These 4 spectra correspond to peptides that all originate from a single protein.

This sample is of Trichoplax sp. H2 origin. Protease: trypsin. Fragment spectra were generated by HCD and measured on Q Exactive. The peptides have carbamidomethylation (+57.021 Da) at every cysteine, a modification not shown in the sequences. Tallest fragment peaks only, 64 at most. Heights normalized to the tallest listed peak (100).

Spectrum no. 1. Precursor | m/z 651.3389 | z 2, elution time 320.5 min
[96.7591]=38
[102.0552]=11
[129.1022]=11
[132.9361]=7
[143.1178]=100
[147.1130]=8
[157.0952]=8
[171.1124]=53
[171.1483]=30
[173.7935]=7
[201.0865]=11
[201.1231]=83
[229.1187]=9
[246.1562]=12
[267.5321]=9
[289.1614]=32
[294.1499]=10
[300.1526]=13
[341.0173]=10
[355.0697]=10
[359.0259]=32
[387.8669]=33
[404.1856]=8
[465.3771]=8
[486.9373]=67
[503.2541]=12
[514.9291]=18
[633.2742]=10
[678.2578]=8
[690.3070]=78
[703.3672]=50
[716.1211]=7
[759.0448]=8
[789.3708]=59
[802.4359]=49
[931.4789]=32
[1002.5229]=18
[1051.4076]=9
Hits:
  GIEAEVSIVDNR (firm)
Labelled peaks:
- a2, 143.1178
- b2, 171.1124
- y6, 703.3672
- y7, 802.4359
- y2, 289.1614
- y8, 931.4789
- y9, 1002.5229
- b3, 300.1526
- y4, 503.2541
- immonium E, 102.0552
- y3, 404.1856

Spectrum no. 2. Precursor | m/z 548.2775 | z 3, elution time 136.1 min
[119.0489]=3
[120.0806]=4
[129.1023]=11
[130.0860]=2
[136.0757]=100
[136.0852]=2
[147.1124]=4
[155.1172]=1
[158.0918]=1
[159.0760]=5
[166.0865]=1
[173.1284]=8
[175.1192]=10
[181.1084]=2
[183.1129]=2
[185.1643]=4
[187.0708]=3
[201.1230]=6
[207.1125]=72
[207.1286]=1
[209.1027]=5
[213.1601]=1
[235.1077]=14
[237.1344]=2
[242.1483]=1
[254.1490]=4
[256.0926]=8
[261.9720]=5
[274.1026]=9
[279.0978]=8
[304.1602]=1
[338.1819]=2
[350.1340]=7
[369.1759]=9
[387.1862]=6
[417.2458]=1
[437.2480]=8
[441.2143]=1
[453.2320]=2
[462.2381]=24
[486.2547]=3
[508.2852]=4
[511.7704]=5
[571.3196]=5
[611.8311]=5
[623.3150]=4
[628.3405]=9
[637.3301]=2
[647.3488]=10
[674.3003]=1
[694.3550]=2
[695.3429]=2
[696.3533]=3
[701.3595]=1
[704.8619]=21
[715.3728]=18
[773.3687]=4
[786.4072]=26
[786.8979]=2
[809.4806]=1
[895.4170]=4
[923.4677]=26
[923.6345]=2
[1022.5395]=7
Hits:
  AYDASLVHASGPGLER (firm)
Labelled peaks:
- immonium Y, 136.0757
- a2, 207.1125
- y9, 923.4677
- y8, 786.4072
- y9++, 462.2381
- y14++, 704.8619
- y7, 715.3728
- b2, 235.1077
- y1, 175.1192
- y13++, 647.3488
- internal-DAS, 274.1026
- y6, 628.3405
- internal-SL-CO, 173.1284
- internal-YD, 279.0978
- internal-SLVH, 437.2480
- internal-DAS-H2O, 256.0926
- y10, 1022.5395
- b3, 350.1340
- internal-SL, 201.1230
- internal-DASL, 387.1862
- y5, 571.3196
- y10++, 511.7704
- y12++, 611.8311
- internal-HA, 209.1027
- internal-AS, 159.0760
- internal-LV-CO, 185.1643
- internal-DA, 187.0708
- y14-NH3++, 696.3533
- internal-VH, 237.1344
- y9-H2O++, 453.2320
- internal-HA-CO, 181.1084
- internal-SL-H2O, 183.1129
- y2, 304.1602
- y3, 417.2458
- internal-LV, 213.1601
- y1-NH3, 158.0918

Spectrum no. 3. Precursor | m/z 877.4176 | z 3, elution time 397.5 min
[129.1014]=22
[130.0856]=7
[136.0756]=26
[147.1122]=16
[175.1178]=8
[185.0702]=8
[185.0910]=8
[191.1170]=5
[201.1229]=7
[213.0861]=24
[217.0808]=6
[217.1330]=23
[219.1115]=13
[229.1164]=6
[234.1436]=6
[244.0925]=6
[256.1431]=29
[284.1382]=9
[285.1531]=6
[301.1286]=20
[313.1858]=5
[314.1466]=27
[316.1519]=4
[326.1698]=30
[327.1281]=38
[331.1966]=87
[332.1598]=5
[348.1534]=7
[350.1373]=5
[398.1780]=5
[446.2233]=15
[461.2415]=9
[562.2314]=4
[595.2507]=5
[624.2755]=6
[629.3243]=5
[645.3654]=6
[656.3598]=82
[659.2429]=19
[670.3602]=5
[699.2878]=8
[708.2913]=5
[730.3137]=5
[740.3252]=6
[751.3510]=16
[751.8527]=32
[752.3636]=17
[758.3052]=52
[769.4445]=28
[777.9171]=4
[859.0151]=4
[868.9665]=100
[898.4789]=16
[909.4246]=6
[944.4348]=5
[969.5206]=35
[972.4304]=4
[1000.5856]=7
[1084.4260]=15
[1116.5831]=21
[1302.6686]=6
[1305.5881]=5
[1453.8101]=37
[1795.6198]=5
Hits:
  YHNEDVPDNPFSVFAELPLDPSK (firm)
Labelled peaks:
- y3, 331.1966
- y6, 656.3598
- b6, 758.3052
- internal-PDN, 327.1281
- y9, 969.5206
- internal-PLD, 326.1698
- y7, 769.4445
- internal-PFS-H2O, 314.1466
- immonium Y, 136.0756
- internal-PD, 213.0861
- y1-H2O, 129.1014
- y10, 1116.5831
- b2, 301.1286
- b5, 659.2429
- y8, 898.4789
- y1, 147.1122
- b9, 1084.4260
- y4, 446.2233
- internal-FA, 219.1115
- b12-H2O++, 699.2878
- internal-PS, 185.0910
- y1-NH3, 130.0856
- internal-FAE, 348.1534
- internal-LD-CO, 201.1229
- internal-NE, 244.0925
- y2, 234.1436
- internal-LD, 229.1164
- internal-PFS, 332.1598
- a6, 730.3137
- y3-H2O, 313.1858
- internal-FA-CO, 191.1170
- b12++, 708.2913

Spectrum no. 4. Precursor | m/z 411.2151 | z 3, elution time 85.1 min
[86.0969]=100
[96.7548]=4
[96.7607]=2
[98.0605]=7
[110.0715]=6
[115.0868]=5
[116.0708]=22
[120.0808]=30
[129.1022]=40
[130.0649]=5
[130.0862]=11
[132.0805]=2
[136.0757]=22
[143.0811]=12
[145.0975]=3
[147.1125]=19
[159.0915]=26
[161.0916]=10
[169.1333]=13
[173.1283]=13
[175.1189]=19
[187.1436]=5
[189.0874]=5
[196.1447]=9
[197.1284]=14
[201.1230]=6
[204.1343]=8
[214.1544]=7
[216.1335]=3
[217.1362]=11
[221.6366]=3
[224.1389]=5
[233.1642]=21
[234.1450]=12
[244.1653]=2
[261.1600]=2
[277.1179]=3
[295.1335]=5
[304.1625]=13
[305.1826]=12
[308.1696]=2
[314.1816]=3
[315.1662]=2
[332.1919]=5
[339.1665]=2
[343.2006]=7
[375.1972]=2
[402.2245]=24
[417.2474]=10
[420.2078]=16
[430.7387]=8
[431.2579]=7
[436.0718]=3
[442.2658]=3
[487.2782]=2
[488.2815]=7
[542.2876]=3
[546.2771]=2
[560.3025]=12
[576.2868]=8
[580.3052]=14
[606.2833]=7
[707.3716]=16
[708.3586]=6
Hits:
  VKVDPSWDASK (firm)
Labelled peaks:
- y1-H2O, 129.1022
- immonium W, 159.0915
- y1, 147.1125
- y4, 420.2078
- y3, 305.1826
- y2, 234.1450
- y1-NH3, 130.0862
- y5, 606.2833
- y5-NH3++, 295.1335
- b4, 442.2658
- b4++, 221.6366
- y2-H2O, 216.1335
- b5-H2O++, 261.1600

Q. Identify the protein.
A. Calponin-homology (CH) domain-containing protein (TRIADDRAFT_62084, B3SCS9, Trichoplax adhaerens).